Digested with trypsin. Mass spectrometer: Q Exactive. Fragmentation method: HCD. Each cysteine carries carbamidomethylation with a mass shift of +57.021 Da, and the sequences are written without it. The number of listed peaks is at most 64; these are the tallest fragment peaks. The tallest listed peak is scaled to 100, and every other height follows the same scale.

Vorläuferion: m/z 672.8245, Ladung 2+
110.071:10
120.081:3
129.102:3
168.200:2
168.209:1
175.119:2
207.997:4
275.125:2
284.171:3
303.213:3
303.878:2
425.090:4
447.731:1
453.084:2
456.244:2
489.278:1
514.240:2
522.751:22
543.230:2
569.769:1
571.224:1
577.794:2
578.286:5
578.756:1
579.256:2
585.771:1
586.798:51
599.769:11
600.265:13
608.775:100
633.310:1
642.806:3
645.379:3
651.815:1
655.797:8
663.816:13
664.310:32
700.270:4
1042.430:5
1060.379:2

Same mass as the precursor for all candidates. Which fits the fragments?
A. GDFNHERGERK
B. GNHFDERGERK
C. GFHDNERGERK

Best fit: A
The b and y ions that match come to 9 for A, 7 for B and 7 for C.

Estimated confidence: confident, 99%
Identified fragments: y9^2 at 586.798 | parent-NH3^2 at 664.310 | parent-H2O^2 at 663.816 | b10^2 at 599.769 | H immonium at 110.071 | y9-NH3^2 at 578.286 | b9 at 1042.430 | b6 at 700.270 | y2 at 303.213 | y1-H2O at 129.102 | y5 at 645.379 | F immonium at 120.081 | y9-H2O^2 at 577.794 | a5 at 543.230 | y7^2 at 456.244 | b5 at 571.224 | y7-NH3^2 at 447.731 | y4 at 489.278